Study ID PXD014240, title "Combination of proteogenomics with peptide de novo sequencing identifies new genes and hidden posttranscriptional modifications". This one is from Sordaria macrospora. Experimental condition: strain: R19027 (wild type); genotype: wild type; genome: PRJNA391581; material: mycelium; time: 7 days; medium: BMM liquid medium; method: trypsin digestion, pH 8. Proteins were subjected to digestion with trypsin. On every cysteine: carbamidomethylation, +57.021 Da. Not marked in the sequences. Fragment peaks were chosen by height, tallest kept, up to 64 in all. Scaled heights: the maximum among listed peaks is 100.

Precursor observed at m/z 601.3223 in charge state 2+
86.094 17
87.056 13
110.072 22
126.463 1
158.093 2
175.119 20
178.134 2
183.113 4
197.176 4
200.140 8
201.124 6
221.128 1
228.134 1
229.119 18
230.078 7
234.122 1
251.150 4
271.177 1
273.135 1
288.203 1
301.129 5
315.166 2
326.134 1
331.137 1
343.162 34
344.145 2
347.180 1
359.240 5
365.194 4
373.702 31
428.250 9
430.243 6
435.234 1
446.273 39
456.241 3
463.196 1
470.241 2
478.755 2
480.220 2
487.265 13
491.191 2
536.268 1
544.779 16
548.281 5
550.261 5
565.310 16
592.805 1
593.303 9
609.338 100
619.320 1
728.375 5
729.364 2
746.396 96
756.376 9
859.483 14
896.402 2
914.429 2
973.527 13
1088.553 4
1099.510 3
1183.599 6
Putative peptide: LDNLHYSALR [0.99]
Bond coverage: 9 of 9; Taxon: Sordaria macrospora; Stretches of unproven order: none
Explained peaks: y(5)+ (609.338); y(6)+ (746.396); y(4)+ (446.273); b(3)+ (343.162); y(6)++ (373.702); Imm-H (110.072); y(1)+ (175.119); b(2)+ (229.119); y(9)++ (544.779); a(5)+ (565.310); y(7)+ (859.483); y(8)+ (973.527); Imm-N (87.056); y(8)++ (487.265); b(6)+ (756.376); b(5)+ (593.303); a(4)+ (428.250); NL-CO internal (200.140); DN internal (230.078); y(7)++ (430.243); a(2)+ (201.124); y(3)+ (359.240); a(6)+ (728.375); HY internal (301.129); LH internal (251.150); y(9)+ (1088.553); NLH internal (365.194); b(4)+ (456.241); b(8)+ (914.429); y(6)-NH3+ (729.364); y(8)-NH3++ (478.755); DNLH internal (480.220); a(3)+ (315.166); y(1)-NH3+ (158.093); parent-NH3++ (592.805); b(3)-NH3+ (326.134); y(9)-NH3++ (536.268); HY-CO internal (273.135); NL internal (228.134); y(2)-NH3+ (271.177); y(2)+ (288.203)